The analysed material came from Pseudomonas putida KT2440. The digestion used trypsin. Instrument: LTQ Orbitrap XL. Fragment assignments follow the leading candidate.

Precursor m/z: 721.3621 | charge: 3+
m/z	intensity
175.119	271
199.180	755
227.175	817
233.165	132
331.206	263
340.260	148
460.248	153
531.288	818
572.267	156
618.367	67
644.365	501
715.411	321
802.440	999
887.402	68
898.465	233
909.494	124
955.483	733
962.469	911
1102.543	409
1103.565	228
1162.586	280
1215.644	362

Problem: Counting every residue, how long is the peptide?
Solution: 21 amino acid residues.

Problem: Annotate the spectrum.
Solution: y1 = 175.119 | y3 = 331.206 | y4 = 460.248 | y5 = 531.288 | b6 = 572.267 | y6 = 644.365 | y7 = 715.411 | y8 = 802.440 | b9 = 887.402 | y9 = 962.469 | y11 = 1162.586

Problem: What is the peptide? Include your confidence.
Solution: SADQAVTDVLSLC(cam)SALAEGVR (99%)

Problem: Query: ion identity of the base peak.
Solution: Peak at m/z 802.440, assigned y8: the last 8 residues (SALAEGVR), charge 1+.

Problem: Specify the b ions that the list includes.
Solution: b6 and b9.

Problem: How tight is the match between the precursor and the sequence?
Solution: The error is -1.9 ppm, given a calculated m/z of 721.3634.

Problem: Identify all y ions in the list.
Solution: y1, y3, y4, y5, y6, y7, y8, y9 and y11.